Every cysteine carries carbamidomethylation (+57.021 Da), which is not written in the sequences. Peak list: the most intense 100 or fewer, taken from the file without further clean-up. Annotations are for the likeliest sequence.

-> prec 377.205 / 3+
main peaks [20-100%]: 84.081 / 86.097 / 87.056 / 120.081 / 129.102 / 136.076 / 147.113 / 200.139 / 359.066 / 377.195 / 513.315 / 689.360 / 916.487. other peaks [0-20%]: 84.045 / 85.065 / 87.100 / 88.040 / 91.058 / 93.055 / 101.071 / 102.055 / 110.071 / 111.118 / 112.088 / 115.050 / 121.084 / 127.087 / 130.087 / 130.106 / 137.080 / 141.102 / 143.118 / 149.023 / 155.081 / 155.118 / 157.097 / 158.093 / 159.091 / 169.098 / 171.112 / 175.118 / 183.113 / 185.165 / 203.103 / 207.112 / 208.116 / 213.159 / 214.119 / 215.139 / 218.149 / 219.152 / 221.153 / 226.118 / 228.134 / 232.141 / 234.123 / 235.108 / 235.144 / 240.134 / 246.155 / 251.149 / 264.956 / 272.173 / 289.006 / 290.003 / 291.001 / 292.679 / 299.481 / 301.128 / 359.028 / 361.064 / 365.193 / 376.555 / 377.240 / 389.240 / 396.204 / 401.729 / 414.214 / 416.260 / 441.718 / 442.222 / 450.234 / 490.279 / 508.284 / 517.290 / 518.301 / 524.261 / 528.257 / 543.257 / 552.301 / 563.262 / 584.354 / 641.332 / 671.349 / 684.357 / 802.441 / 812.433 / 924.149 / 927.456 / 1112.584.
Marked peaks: 86.097 (imm. L/I); 129.102 (y1-H2O); 689.360 (y5); 916.487 (y7); 87.056 (a2); 84.081 (imm. K-NH3); 136.076 (imm. Y); 147.113 (y1); 115.050 (b2); 130.087 (y1-NH3); 552.301 (y4); 110.071 (imm. H); 214.119 (b3); 450.234 (y7-NH3++); 102.055 (imm. E); 528.257 (int NIHY); 414.214 (int IHY); 389.240 (y3); 401.729 (y6++); 137.080 (imm. Y M+1); 84.045 (imm. E-H2O); 365.193 (int NIH); 87.100 (imm. L/I M+1); 508.284 (y8++); 543.257 (int HYLE); 130.106 (y1-H2O M+1); 802.441 (y6); 671.349 (y5-H2O)
Possible identities: {"GGVNIHYLEK": "99%"}
Modifications: none; Chemical formula: C51H80N14O15; Backbone bonds with an ion: 7 of 9; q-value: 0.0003; From protein: Biotin carboxylase (accC, P37798); Location: 433-442; Measured neutral mass: 1128.593 Da; Order taken from the database: L8-E9

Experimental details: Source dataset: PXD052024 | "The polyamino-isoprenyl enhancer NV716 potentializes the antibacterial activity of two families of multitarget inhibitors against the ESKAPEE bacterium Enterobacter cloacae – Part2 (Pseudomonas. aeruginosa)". Derived from Pseudomonas aeruginosa BWHPSA046. The sample: strain: PAO1; material: total cell lysate; extract: streptavidin enrichment of desthiobiotin-clicked proteins. Proteins were proteolysed with trypsin. Note that the instrument was Q Exactive Plus. The peak lists were processed by MaxQuant, which moves fragments of known charge to their 1+ m/z.